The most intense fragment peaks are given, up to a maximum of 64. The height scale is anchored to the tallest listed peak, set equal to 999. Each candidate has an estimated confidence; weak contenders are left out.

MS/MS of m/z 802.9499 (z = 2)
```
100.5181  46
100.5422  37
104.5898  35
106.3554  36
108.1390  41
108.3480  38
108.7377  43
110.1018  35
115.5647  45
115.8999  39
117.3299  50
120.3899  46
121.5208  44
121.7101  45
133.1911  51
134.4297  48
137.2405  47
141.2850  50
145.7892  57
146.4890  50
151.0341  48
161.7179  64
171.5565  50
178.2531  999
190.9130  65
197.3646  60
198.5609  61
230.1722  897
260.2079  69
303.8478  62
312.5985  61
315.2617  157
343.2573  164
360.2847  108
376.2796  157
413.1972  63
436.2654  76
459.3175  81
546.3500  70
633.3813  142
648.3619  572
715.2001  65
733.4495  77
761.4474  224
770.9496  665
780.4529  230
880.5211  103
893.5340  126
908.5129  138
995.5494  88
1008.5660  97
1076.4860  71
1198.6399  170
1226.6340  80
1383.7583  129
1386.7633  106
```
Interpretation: [TMT6plex]-IW[Trp->Kynurenin]DIFSSM[Oxidation]K[TMT6plex]
How sure: strong, 90%
Mods: a TMT 6/10/11-plex tag on the N-terminus, oxidation to kynurenine on W2, oxidation on M8 and a TMT 6/10/11-plex tag on K9; Chemical formula: C68[13C]8H119N13[15N]2O20S; Monoisotopic mass: 1603.8686 Da; Bond coverage: 6 of 8; From protein: ResB family protein (Dhaf_3358, B8G2M6); Stretches of unproven order: W2-D3, S7-M8
Peak labels: intact tag at 230.1722 | a1 at 315.2617 | b1 at 343.2573 | y1 at 376.2796 | y2-CH4SO at 459.3175 | y3-CH4SO at 546.3500 | y4-CH4SO at 633.3813 | b3 at 648.3619 | a4 at 733.4495 | b4 at 761.4474 | precursor-CH4SO²⁺ at 770.9496 | y5-CH4SO at 780.4529 | a5 at 880.5211 | y6-CH4SO at 893.5340 | b5 at 908.5129 | b6 at 995.5494 | y7-CH4SO at 1008.5660 | y8-CH4SO at 1198.6399

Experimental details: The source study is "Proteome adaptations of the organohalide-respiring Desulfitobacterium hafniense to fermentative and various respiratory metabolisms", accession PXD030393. Taxon: Desulfitobacterium hafniense DCB-2. Sample conditions: strain: DCB-2; material: cells; extract: OFF-Gel peptide fraction; fraction: 06. Enzymatic digestion was performed using trypsin. Instrument and fragmentation method: Orbitrap Fusion Lumos, HCD.